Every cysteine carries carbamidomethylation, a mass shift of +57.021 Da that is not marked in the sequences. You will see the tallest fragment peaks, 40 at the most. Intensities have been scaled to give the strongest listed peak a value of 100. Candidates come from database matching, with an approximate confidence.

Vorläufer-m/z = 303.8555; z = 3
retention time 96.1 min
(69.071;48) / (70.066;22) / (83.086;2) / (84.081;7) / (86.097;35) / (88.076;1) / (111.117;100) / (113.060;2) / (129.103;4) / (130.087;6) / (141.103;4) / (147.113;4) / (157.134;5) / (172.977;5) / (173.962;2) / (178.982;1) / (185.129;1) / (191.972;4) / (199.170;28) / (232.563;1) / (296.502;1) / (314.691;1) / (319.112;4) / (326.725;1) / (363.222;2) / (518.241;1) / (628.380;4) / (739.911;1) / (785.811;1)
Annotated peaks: {"147.113": "y1 +K", "628.380": "y5", "314.691": "y5^2+", "363.222": "y6^2+ +P", "185.129": "b2 +IA", "129.103": "y1-18", "130.087": "y1-17", "157.134": "a2", "70.066": "imm P", "84.081": "imm K-17", "86.097": "imm L/I"}
Top candidate: IAPPLRDK (fairly confident)
Mods: none
Chemical formula: C41H72N12O11
Matched intensity: 30%
Cleavages seen: 3 of 7
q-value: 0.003
Protein match: Probable dihydroorotase-like protein (pyrC', O25045)
Protein positions: 233-240
Species: Helicobacter pylori
Measured neutral mass: 908.545 Da
Order taken from the database: I1-A2, P4-D7

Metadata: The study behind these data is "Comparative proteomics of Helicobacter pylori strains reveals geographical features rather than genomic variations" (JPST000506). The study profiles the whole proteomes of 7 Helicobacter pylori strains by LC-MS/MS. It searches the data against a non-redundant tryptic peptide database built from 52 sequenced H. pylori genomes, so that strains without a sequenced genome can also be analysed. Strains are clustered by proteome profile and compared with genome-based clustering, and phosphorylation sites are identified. Recorded for this sample: organism: Helicobacter pylori. Protein digestion was performed with trypsin.